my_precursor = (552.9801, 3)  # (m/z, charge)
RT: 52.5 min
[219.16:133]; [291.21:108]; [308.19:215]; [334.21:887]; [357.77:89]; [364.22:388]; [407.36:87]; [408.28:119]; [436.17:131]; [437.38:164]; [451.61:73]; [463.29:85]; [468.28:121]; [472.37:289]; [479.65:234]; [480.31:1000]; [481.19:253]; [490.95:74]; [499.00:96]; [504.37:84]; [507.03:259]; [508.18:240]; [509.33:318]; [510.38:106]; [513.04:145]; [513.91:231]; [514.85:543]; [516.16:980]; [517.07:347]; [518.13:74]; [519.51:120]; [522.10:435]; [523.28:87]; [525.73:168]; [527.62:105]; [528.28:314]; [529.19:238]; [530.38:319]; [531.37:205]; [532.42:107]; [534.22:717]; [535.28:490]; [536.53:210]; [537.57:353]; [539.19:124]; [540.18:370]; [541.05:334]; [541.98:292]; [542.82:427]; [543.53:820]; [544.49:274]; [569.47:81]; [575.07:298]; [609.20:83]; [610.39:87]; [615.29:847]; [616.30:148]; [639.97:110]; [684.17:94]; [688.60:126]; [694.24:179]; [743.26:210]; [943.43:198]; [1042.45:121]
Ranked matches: {"DGPPHQVLVVPLHSR(+6.02)": 0.70}
Neutral mass: 1655.918 Da
Matched peaks: 407.36 -> y7(2+); 472.37 -> b9(2+); 504.37 -> b5 or y9-H2O(2+); 514.85 -> y14(3+); 522.10 -> b10(2+); 615.29 -> y5; 616.30 -> y5 iso1; 743.26 -> y13(2+); 943.43 -> b9; 1042.45 -> b10

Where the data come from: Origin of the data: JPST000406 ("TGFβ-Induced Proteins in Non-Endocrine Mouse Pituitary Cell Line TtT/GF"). Taxon: Mus musculus. The sample: strain: TtT/GF; material: cultured cells; silac mix: vehicle (light) and TGFβ (heavy); fraction: fraction 16. Cleavage enzyme: trypsin. The instrument in this experiment was LTQ Orbitrap. MS2 resolution: low (0.5 m/z tolerance).